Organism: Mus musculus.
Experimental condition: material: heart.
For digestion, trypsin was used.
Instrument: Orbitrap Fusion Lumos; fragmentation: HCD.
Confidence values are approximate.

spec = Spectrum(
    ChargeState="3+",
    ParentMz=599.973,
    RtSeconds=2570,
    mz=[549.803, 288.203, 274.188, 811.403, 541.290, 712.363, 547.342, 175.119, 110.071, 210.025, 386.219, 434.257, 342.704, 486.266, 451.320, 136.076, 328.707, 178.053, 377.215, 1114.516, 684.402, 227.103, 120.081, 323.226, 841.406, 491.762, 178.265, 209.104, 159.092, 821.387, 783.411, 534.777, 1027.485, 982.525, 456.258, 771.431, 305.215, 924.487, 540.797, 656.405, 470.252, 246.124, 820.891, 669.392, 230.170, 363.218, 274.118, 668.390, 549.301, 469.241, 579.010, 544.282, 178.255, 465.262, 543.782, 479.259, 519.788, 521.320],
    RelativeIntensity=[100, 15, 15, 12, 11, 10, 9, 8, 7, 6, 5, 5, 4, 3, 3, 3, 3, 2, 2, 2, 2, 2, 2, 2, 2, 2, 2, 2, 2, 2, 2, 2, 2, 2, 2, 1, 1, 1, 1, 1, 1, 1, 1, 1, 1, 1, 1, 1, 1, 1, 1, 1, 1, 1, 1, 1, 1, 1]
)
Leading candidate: [TMTpro]-ELHSWEPEPDVR
Posterior probability: 99%
Elemental formula: C74[13C]7H121N19[15N]2O25; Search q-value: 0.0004; Stretches of unproven order: P7-E8, P9-D10
Assignments: 110.07 = immonium H, 159.09 = immonium W, 175.12 = y1, 274.19 = y2, 305.22 = cleaved tag, 342.70 = b3++, 377.22 = b4-H2O++, 386.22 = b4++, 434.26 = b1, 469.24 = y4-NH3, 470.25 = b5-H2O++, 479.26 = b5++, 486.27 = y4, 534.78 = b6-H2O++, 543.78 = b6++, 544.28 = b6++ M+1, 547.34 = b2, 656.41 = a3, 684.40 = b3, 712.36 = y6, 771.43 = b4, 841.41 = y7, 1027.49 = y8, 1114.52 = y9